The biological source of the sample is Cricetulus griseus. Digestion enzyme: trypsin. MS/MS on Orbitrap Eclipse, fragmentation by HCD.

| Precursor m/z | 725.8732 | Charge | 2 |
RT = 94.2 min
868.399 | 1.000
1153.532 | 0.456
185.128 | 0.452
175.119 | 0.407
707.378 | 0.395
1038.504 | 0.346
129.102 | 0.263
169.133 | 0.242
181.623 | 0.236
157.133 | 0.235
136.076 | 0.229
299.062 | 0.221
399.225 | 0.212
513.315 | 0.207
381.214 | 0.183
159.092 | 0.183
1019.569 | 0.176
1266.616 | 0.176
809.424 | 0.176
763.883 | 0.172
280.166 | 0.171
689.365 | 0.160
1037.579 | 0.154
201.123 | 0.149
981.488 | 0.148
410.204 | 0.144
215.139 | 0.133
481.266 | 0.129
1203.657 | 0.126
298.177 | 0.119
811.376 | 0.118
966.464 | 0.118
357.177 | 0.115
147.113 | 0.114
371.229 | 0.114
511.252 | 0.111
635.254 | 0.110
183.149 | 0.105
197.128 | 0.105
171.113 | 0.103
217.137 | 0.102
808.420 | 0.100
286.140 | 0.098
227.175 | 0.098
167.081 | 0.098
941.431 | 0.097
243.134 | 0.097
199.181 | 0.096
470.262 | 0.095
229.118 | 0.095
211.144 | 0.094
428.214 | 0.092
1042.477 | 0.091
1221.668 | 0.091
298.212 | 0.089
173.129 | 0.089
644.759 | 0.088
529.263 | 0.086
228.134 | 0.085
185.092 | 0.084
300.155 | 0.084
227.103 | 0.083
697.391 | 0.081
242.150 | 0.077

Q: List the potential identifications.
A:
1. ALLDGIGSC(cam)LFER (99%)

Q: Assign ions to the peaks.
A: {"a2": 157.13, "y1": 175.12, "b2": 185.13, "internal-GIG": 228.13, "internal-LDG": 286.14, "b3": 298.21, "internal-LLDG": 399.23, "b5": 470.26, "y6": 811.38, "y7": 868.40, "y8": 981.49, "y9": 1038.50, "y10": 1153.53, "y11": 1266.62}

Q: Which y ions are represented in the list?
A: y1, y6, y7, y8, y9, y10 and y11.

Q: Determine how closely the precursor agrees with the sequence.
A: Calc. m/z 725.8716, error +2.2 ppm.

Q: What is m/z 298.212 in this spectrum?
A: m/z 298.212 = b3; the first 3 residues (ALL), charge 1+.